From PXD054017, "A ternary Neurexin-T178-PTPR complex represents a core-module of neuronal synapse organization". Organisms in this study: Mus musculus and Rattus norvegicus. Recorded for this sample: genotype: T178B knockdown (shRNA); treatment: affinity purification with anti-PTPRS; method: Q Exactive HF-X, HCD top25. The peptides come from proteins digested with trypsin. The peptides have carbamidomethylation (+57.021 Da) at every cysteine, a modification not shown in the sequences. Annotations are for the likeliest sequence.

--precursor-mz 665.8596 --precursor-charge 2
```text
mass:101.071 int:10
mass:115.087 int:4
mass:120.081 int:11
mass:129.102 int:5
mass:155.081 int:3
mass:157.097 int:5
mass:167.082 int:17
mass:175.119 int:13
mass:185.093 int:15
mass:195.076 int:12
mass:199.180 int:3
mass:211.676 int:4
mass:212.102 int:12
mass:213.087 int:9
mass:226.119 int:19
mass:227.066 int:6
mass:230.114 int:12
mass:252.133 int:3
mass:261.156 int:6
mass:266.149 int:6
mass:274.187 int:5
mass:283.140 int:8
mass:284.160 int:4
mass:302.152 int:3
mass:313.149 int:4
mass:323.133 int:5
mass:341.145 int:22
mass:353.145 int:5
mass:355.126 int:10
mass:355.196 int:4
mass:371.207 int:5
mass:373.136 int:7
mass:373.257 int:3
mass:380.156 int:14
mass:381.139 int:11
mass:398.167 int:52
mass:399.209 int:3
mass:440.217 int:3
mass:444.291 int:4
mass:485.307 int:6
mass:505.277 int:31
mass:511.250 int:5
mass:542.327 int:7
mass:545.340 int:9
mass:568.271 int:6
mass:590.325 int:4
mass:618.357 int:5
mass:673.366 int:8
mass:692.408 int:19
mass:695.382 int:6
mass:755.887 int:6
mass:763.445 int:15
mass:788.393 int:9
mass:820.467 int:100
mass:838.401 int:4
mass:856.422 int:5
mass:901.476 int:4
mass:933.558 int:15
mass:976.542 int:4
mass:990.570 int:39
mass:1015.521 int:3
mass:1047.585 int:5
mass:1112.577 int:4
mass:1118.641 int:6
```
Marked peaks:
  101.071 immonium Q
  120.081 immonium F
  175.119 y1
  185.093 a2
  195.076 b2-H2O
  213.087 b2
  226.119 int. PQ
  274.187 y2
  283.140 int. PQG
  313.149 a3
  323.133 b3-H2O
  341.145 b3
  373.257 y3
  380.156 b4-H2O
  381.139 b4-NH3
  398.167 b4
  444.291 y4
  511.250 b5
  545.340 y5
  568.271 b6
  692.408 y6
  763.445 y7
  820.467 y8
  933.558 y9
  990.570 y10
  1118.641 y11
Ranked matches: {"[Formyl]-SPQGLGAFTAVVR": "85%", "something unlisted": "15%"}
Mods: formylation on the N-terminus
Chemical formula: C59H95N17O18
Mass error: +0.4 ppm
Bond coverage: 11 of 12
Measured neutral mass: 1329.705 Da
Order not shown by the fragments: S1-P2